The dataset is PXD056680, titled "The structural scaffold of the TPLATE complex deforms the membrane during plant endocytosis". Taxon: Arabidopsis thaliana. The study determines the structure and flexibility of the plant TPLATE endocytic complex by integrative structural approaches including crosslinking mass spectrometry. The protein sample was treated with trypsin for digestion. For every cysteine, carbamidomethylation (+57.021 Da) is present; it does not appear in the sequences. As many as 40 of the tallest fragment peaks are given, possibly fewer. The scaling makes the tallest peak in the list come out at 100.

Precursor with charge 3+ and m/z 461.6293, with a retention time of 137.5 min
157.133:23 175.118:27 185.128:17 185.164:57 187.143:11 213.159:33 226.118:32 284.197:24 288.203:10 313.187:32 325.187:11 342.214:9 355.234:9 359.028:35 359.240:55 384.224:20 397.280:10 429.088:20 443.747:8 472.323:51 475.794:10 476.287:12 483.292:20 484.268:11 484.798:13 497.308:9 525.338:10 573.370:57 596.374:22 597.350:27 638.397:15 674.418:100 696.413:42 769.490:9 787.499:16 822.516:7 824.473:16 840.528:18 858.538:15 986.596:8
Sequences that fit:
* IVAIQALTTIAIR (99%)
Modified residues: none
Molecular formula: C63H115N17O17
Calculated mass: 1381.8657 Da
Precursor error: +0.3 ppm
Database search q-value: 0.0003
Precursor neutral mass: 1381.866 Da
Residues whose order the peaks leave open: I1-V2
Peak labels: 157.133 [int(AI-CO)], 175.118 [y1], 185.128 [int(AI)], 185.164 [a2], 213.159 [b2], 284.197 [b3], 288.203 [y2], 313.187 [int(AIQ)], 342.214 [y3-NH3], 359.240 [y3], 384.224 [int(AIQA)], 397.280 [b4], 472.323 [y4], 484.798 [y9-H2O(2+)], 525.338 [b5], 573.370 [y5], 596.374 [b6], 674.418 [y6], 769.490 [y7-H2O], 787.499 [y7], 840.528 [y8-H2O], 858.538 [y8], 986.596 [y9]